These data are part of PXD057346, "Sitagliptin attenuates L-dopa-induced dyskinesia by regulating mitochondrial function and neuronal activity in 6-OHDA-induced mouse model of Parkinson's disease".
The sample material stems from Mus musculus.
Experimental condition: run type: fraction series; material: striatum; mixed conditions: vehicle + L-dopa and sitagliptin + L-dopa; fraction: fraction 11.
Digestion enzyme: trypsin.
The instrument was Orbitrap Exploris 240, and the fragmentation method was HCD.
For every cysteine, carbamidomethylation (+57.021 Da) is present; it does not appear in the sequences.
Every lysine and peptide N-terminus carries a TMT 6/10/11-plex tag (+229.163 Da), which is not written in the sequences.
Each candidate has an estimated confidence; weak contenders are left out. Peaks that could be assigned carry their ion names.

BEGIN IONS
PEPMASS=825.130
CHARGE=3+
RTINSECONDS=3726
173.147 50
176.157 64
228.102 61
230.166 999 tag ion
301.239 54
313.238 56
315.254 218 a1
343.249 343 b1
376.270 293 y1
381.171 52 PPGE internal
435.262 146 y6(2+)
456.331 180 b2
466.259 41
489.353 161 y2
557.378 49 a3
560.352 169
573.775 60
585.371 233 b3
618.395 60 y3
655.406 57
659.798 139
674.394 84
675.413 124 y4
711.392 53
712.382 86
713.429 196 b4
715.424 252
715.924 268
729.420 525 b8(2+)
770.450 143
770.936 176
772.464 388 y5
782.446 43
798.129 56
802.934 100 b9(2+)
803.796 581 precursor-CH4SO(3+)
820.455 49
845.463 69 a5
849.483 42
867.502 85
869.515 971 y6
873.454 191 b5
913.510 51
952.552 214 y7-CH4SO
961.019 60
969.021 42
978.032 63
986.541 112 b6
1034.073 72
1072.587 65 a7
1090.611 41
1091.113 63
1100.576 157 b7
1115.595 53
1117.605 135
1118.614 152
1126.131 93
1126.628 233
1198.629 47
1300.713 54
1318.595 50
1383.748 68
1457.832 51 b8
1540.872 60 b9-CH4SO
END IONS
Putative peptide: IIEQCLNKM[Oxidation]PPGEIK
Estimated probability: 99%
Not ruled out: n/a
Calculated mass: 2472.4053 Da | Share of listed intensity explained: 66% | Bonds covered: 14 of 14 | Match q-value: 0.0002